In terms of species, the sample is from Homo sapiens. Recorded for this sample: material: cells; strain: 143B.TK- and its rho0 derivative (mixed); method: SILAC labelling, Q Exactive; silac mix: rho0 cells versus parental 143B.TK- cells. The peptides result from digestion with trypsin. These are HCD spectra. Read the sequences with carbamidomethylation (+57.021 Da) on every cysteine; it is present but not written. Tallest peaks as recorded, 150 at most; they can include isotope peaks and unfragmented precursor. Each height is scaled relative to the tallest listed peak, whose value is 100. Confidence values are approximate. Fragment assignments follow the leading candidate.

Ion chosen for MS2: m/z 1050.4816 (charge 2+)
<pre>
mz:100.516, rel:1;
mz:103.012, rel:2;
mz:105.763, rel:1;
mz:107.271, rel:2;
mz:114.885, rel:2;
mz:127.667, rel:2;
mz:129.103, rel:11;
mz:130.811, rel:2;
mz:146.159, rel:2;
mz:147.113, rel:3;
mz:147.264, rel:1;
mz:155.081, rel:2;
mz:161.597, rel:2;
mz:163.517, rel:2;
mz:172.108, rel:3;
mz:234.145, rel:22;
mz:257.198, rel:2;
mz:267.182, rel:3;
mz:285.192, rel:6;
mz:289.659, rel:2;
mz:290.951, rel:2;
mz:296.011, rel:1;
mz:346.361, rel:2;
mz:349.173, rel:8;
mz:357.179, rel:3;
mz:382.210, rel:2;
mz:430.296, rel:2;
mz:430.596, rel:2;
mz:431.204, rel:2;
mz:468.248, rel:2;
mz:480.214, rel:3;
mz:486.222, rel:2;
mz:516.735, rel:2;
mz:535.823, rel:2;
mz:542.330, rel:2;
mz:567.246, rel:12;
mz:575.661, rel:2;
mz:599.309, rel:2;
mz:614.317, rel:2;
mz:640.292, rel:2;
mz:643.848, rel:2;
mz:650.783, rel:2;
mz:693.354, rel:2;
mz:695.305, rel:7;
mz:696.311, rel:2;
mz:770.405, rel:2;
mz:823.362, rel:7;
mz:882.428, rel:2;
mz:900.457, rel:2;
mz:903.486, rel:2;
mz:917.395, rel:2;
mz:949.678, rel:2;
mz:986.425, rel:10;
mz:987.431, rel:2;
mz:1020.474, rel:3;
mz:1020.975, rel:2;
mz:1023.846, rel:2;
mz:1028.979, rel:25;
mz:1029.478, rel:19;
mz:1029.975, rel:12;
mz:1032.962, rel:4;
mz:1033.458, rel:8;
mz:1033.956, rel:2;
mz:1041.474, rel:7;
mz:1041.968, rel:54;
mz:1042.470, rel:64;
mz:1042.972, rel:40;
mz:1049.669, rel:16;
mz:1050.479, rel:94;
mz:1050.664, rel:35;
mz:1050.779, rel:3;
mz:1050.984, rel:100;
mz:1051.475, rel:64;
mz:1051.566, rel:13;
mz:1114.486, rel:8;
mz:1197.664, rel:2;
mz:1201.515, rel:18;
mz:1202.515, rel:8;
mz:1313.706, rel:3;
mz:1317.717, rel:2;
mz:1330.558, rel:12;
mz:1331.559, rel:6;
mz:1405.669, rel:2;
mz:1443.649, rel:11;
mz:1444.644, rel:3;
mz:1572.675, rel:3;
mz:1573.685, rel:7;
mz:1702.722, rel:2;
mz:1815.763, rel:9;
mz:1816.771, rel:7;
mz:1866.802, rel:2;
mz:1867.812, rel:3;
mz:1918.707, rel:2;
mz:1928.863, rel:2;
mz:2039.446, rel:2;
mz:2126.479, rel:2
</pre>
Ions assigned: y1 +K = 147.113, y2 +S = 234.145, y3 +D = 349.173, y4 +M = 480.214, y5 +S = 567.246, y6 +Q = 695.305, y7 +Q = 823.362, y8 +Y = 986.425, y9 +Q = 1114.486, y10 +S = 1201.515, y11 +E = 1330.558, y12 +L = 1443.649, y13 +E = 1572.675, y15 +NE = 1815.763, y16 +I = 1928.863, b1 +[Carbamyl]-K = 172.108, b2 +I = 285.192, b6 = 770.405, b11 = 1405.669, b15 = 1866.802, y1-H2O = 129.103, b2-H2O = 267.182, b3-NH3 = 382.210, b5-NH3 = 640.292, b7-NH3 = 882.428, a2 = 257.198, precursor-H2O++ = 1041.474, precursor-NH3++ = 1041.968, precursor++ = 1050.479, int. INE = 357.179, int. INEE = 486.222, y6 isotope = 696.311, y8 isotope = 987.431, precursor-NH3++ isotope = 1042.470, precursor-NH3++ 2nd isotope = 1042.972, precursor++ isotope = 1050.984, y10 isotope = 1202.515, y11 isotope = 1331.559, y12 isotope = 1444.644, y15 isotope = 1816.771, b15 isotope = 1867.812
Potential peptides:
- [Carbamyl]-KINEELESQYQQSMDSK (confidence 0.99)
Mods: carbamylation on the N-terminus | Theoretical neutral mass: 2098.9477 Da | Cleavages seen: 15 of 16 | Protein: Small acidic protein (SMAP, O00193) | Organism: Homo sapiens | Precursor neutral mass: 2098.949 Da